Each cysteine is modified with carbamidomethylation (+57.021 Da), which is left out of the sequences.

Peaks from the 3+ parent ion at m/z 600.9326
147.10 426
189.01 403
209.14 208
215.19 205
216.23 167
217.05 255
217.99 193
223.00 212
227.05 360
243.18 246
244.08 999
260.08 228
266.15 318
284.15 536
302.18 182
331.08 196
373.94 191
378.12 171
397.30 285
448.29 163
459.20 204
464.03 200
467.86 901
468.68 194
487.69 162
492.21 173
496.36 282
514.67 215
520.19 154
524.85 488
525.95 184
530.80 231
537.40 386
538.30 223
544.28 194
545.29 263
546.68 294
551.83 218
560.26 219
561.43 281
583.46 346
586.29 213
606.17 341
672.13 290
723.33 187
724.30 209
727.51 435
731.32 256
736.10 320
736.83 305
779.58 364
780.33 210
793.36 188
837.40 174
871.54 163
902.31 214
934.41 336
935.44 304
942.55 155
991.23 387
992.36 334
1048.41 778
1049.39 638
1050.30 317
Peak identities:
147.10  y1+
284.15  y2+
397.30  y3+
560.26  y4+
723.33  y5+
837.40  y6+
934.41  y7+
467.86  y7++
496.36  y8++
1048.41  y9+
524.85  y9++
606.17  y10++
736.10  y13++
779.58  y14++
520.19  y14+++
244.08  b2+
331.08  b3+
266.15  y2-H2O+
227.05  b2-NH3+
530.80  b11-H2O++
1049.39  y9+ isotope
Likeliest peptide: DQSGDSYGGPNYYIHK
How sure: 99%
Modifications: none | Formula: C79H109N21O28 | Precursor error: +0.5 ppm | Share of listed intensity explained: 45% | Protein match: Amino acid carrier protein (agcS, D6GTB7) | Position in protein: 131-146 | Residues the ladder does not order: D1-Q2, G4-S6

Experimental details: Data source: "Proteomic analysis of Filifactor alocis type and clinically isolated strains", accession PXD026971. The sample under study is from Filifactor alocis. The study compares the whole proteomes of a Filifactor alocis reference strain and nine clinical oral isolates by label-free quantification, in triplicate cultures per strain. Strains carrying the RTX toxin gene ftxA are compared with strains lacking it. Recorded for this sample: material: cells; medium: fastidious anaerobe agar; time: 3 days; extract: tryptic digest (PreOmics iST). Enzyme used for proteolysis: trypsin. The instrument in this experiment was Orbitrap Fusion; ions were fragmented by HCD. Expect fragment mass errors of up to 0.5 m/z.